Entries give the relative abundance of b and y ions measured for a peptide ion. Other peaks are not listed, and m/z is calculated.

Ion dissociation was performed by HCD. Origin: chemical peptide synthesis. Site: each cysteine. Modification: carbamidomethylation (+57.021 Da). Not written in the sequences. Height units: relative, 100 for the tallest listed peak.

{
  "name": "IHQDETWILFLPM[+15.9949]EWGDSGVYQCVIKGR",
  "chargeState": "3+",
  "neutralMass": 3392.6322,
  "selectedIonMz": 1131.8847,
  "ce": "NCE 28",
  "m_z": [175.1190,232.1404,251.1503,360.2354,379.2088,455.7063,473.3195,494.2358,512.2484,568.7904,572.3879,623.2784,633.8348,719.8590,724.3260,732.4185,812.8987,860.4771,877.4200,910.4053,999.4641,1023.4894,1056.0061,1122.6088,1129.5403,1136.5735,1179.6302,1186.0823,1242.6244,1266.6624,1283.6418,1381.6892,1396.7260,1438.7107,1624.7900,1753.8326,1997.9208],
  "intensity": [26,36,100,35,31,11,21,8,23,10,10,13,19,10,21,24,19,16,11,50,97,99,14,11,7,56,18,12,8,41,58,10,31,37,20,7,9],
  "ion": ["y1","y2","b2","y3","b3","b7^2+","y4","b4","b8^2+","b9^2+","y5","b5","y11^2+","y13^2+","b6","y6","y14^2+","y7","y15^2+","b7","y17^2+","b8","y18^2+","y9","y19^2+","b9","y10","y20^2+","y21^2+","y11","b10","y12","b11","y13","y14","y15","y17"]
}

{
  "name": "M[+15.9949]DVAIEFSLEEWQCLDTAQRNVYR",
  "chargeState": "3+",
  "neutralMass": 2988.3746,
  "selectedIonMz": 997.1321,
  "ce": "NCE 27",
  "m_z": [175.1190,263.0696,362.1380,433.1751,546.2592,675.3018,698.3435,855.4125,919.9338,984.4551,1040.9971,1084.5131,1158.0474,1222.5686,1279.1106,1280.5715,1314.6292,1364.1635],
  "intensity": [7,45,97,50,13,8,8,15,12,18,17,32,52,100,74,17,93,16],
  "ion": ["y1","b2","b3","b4","b5","b6","y11^2+","y13^2+","y14^2+","y15^2+","y16^2+","y17^2+","y18^2+","y19^2+","y20^2+","b11","y21^2+","y22^2+"]
}

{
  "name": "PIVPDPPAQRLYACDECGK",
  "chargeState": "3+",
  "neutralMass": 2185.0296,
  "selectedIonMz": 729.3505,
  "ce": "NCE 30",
  "m_z": [147.1128,204.1343,211.1441,310.2125,364.1649,493.2075,522.2922,768.2651,784.3532,832.8796,839.3022,890.3931,938.9194,988.4537],
  "intensity": [2,2,38,11,3,3,1,1,6,100,2,1,14,4],
  "ion": ["y1","y2","b2","b3","y3","y4","b5","y6","y13^2+","y14^2+","y7","y15^2+","y16^2+","y17^2+"]
}